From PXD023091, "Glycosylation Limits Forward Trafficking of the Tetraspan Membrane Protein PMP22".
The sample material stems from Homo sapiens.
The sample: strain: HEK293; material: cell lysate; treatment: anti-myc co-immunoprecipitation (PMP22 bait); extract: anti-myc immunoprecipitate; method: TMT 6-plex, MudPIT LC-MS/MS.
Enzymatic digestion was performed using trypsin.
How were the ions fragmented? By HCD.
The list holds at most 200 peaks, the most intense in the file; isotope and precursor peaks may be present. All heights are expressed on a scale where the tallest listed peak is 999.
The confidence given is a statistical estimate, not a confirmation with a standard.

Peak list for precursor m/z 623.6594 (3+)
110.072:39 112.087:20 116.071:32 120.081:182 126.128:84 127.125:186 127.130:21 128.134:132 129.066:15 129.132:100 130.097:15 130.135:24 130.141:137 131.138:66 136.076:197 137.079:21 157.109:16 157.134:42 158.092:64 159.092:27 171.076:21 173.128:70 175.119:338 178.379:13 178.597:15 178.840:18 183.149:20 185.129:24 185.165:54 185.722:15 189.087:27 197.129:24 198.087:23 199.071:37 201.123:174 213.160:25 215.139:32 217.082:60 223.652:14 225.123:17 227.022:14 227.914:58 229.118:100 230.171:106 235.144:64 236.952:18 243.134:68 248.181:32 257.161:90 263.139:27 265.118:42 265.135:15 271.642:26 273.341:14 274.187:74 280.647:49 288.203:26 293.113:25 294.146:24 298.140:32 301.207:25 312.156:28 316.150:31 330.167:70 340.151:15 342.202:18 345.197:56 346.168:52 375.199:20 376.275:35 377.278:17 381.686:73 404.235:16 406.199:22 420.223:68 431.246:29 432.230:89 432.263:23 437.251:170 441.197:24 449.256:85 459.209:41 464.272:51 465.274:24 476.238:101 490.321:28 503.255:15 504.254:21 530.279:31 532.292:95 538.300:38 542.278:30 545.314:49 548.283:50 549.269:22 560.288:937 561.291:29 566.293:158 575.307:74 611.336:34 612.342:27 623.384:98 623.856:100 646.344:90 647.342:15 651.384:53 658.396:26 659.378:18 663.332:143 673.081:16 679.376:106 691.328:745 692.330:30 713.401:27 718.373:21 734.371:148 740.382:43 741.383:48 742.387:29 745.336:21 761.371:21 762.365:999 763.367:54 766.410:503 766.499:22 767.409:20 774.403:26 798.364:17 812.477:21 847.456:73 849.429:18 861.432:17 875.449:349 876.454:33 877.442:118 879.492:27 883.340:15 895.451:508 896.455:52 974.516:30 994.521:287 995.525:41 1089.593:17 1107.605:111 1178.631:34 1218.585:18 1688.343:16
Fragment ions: y1 175.12, y2 274.19, y3 437.25, y4 566.29, y5 679.38, y6 766.41, y7 895.45, y8 994.52, y9 1107.61, y10 1178.63, b1 345.20, b2 432.23, b3 560.29, b4 691.33, b5 762.37, b6 875.45, b7 974.52, y1-H2O 157.11, y1-NH3 158.09, y2-NH3 257.16, y3-NH3 420.22, y4-H2O 548.28, y4-NH3 549.27, y6-NH3(2+) 375.20, y7-H2O 877.44, y9-H2O 1089.59, y11-H2O(2+) 646.34, b3-H2O 542.28, b5-NH3 745.34, a2 404.24, a3 532.29, a4 663.33, a5 734.37, a6 847.46, AL-CO internal 157.13, SL-CO internal 173.13, AL internal 185.13, LV-CO internal 185.17, ES-CO internal 189.09, ES-H2O internal 199.07, SL internal 201.12, LV internal 213.16, LE-CO internal 215.14, ES internal 217.08, LE-H2O internal 225.12, VE internal 229.12, YV-CO internal 235.14, LE internal 243.13, YV internal 263.14, EY-CO internal 265.12, EY internal 293.11, VES-H2O internal 298.14, ESL-H2O internal 312.16, VES internal 316.15, ESL internal 330.17, LVE internal 342.20, LEY internal 406.20, ESLE internal 459.21, imm. R-NH3 112.09, imm. Y 136.08, tag ion 230.17, tag reporter 126.13, tag reporter 127.13, tag reporter 127.13, tag reporter 128.13, tag reporter 129.13, tag reporter 130.14, tag reporter 130.14, tag reporter 131.14, imm. Y iso1 137.08, b3 iso1 561.29, b4 iso1 692.33, b5 iso1 763.37, y6 iso1 767.41, b6 iso1 876.45, y7 iso1 896.46, y8 iso1 995.53
Sequences that fit:
- (tmt)-DSQMALVESLEYVR: very strong, 99%
PTMs: a TMT 6/10/11-plex tag on the N-terminus
Monoisotopic mass: 1867.9553 Da
Bond coverage: 13 of 13
Protein: Midasin (MDN1, Q9NU22)
Protein's organism: Homo sapiens